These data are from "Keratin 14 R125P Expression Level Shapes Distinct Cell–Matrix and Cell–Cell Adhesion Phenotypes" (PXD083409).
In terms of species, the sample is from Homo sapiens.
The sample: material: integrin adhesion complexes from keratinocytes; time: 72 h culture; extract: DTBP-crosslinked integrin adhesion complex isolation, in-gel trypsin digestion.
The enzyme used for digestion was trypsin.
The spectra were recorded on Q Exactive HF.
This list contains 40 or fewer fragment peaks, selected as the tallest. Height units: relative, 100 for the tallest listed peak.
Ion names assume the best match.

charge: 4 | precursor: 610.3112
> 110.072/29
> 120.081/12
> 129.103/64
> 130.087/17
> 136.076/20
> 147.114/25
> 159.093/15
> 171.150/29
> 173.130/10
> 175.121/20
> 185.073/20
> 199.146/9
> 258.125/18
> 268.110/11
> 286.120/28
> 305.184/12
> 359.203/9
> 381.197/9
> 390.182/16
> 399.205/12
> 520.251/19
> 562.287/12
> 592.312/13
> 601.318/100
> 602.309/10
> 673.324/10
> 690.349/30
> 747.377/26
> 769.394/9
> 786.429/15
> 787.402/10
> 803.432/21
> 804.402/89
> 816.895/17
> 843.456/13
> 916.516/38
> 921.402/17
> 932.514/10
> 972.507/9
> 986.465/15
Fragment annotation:
175.121,y1 +R
986.465,y7
816.895,y13^2
747.377,y18^3
199.146,b2 +VV
171.150,a2
110.072,immonium H
136.076,immonium Y
First choice: VVTTNYKPVANHQYNIEYER (0.60) / anything else (0.40)
Measured neutral mass: 2437.216 Da